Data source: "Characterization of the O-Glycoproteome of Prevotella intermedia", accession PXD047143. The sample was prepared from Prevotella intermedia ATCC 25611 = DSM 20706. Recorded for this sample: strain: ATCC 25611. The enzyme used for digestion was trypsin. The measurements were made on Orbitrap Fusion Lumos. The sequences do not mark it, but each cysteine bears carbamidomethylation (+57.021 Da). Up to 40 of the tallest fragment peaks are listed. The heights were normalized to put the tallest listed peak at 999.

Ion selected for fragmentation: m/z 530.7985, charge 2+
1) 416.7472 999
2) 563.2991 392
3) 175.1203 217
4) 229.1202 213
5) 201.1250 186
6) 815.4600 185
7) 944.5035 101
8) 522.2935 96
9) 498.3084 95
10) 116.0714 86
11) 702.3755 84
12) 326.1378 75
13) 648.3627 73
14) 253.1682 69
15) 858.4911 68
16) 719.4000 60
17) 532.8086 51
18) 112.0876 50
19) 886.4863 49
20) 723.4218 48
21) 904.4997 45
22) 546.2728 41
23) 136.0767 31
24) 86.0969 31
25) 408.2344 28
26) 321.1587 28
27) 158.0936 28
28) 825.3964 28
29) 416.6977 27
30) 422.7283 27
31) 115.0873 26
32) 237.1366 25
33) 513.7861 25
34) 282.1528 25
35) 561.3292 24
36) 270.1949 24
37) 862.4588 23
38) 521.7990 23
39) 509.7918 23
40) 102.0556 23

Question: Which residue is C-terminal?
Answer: R = arginine.

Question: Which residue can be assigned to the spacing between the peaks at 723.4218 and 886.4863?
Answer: The gap amounts to 163.0645; the matching residue is tyrosine (Y) at residue mass 163.0633.

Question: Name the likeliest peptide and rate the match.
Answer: VELRPQYR
Certainty: almost certain

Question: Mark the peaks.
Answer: 175.12 (y1); 563.30 (y4); 282.15 (y4++); 719.40 (y5); 416.75 (y6++); 229.12 (b2); 498.31 (b4); 723.42 (b6); 886.49 (b7); 158.09 (y1-NH3); 321.16 (y2-NH3); 546.27 (y4-NH3); 702.38 (y5-NH3); 815.46 (y6-NH3); 408.23 (y6-NH3++); 944.50 (y7-NH3); 201.13 (a2); 858.49 (a7); 521.80 (p-H2O++); 522.29 (p-NH3++); 270.19 (int. LR); 86.10 (immonium L/I); 102.06 (immonium E); 112.09 (immonium R-NH3); 136.08 (immonium Y)

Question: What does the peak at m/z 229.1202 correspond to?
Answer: The ion at m/z 229.1202 is b2, corresponding to the first 2 residues (VE), charge 1+.

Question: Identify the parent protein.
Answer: DNA-binding protein (CTM46_10775, A0A2D3LN30), residues 375 to 382 (other genes whose proteins hold it: 13).